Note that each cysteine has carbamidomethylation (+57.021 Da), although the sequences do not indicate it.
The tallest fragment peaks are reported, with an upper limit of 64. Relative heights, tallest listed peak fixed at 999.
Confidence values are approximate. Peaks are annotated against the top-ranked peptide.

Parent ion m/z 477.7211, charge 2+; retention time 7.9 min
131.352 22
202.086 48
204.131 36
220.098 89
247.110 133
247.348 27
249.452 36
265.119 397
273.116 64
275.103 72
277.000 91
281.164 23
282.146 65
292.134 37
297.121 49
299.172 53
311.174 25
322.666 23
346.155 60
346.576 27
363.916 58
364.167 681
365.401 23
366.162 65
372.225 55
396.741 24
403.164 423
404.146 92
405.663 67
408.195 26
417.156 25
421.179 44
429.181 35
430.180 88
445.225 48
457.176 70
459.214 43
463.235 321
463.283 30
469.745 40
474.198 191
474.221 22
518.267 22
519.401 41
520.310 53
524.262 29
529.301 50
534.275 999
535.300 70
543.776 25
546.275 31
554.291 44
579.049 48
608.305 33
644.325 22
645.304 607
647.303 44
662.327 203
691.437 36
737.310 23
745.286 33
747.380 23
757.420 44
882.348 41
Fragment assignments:
204.131	y2
364.167	y3
463.235	y4
534.275	y5
662.327	y6
421.179	b3
346.155	y3-H2O
445.225	y4-H2O
645.304	y6-NH3
275.103	b2-H2O
403.164	b3-H2O
404.146	b3-NH3
474.198	b4-H2O
265.119	a2
299.172	int. QAV
Assignment: EYQAVCGK - very high
Chemical formula: C40H63N11O14S
Precursor error: -0.0 ppm
Matched intensity: 66%
Cleavages seen: 5 of 7
Residues the ladder does not order: E1-Y2, G7-K8

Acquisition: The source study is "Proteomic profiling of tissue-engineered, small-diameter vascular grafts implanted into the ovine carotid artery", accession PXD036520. The specimen is from Ovis aries. Enzyme used for proteolysis: trypsin. Note that the instrument was timsTOF Pro.